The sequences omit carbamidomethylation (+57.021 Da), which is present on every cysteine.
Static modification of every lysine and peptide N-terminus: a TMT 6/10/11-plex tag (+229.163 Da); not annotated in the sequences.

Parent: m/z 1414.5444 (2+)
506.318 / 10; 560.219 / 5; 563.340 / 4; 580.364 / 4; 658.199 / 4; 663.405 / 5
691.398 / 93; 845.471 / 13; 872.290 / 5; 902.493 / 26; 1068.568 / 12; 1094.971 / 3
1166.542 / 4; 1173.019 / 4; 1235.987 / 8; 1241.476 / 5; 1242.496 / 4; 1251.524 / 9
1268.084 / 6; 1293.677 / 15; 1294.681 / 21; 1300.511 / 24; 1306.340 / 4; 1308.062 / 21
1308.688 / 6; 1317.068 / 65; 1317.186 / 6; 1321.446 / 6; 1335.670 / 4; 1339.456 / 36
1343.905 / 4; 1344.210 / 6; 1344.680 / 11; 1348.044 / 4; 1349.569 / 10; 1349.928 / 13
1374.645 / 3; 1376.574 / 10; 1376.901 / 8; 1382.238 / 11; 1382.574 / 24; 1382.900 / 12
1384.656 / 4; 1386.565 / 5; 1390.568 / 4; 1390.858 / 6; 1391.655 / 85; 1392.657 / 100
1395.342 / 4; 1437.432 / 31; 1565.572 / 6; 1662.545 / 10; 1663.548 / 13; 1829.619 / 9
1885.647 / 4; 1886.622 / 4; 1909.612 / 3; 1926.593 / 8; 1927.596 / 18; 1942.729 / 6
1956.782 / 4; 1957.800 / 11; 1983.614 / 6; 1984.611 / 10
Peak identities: 658.199 = y5, 872.290 = y7 +DV, 1437.432 = y12, 1662.545 = y14 +PQ, 1926.593 = y16 +PS[Phospho], 1983.614 = y17 +G, 506.318 = b2 +LY, 563.340 = b3 +G, 691.398 = b4 +Q, 845.471 = b6 +PG, 902.493 = b7 +G, 1166.542 = b9 +PS[Phospho], 1391.655 = b11 +PQ, 1956.782 = b16, 560.219 = y5-98, 1339.456 = y12-98, 1885.647 = y17-98, 1068.568 = b9-98, 1293.677 = b11-98, 663.405 = a4, 1294.681 = b11-98 isotope, 1392.657 = b11 isotope, 1663.548 = y14 isotope, 1927.596 = y16 isotope, 1984.611 = y17 isotope
Top candidate: LYGQPGGPS[Phospho]PQPS[Phospho]GDEDVDS[Phospho]DEL
Conf.: highly likely, 90%
Formula: C107[13C]4H170N26[15N]O53P3
Precursor neutral mass: 2827.074 Da

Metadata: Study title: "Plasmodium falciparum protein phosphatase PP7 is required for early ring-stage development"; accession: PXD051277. Source species: Plasmodium falciparum 3D7. Recorded for this sample: strain: 3D7 DiCre PP7-HA:loxP; material: schizonts (saponin-lysed parasite pellet); medium: RPMI 1640 with Albumax II in human erythrocytes; extract: SMOAC phosphopeptide enrichment, basic reversed-phase fractionation; tmt channels: vehicle (DMSO) vs rapamycin-induced PP7 disruption, 5 each; fraction: fraction 4. The sample was digested using trypsin. Peptides were fragmented with CID and the spectra were recorded on Orbitrap Eclipse.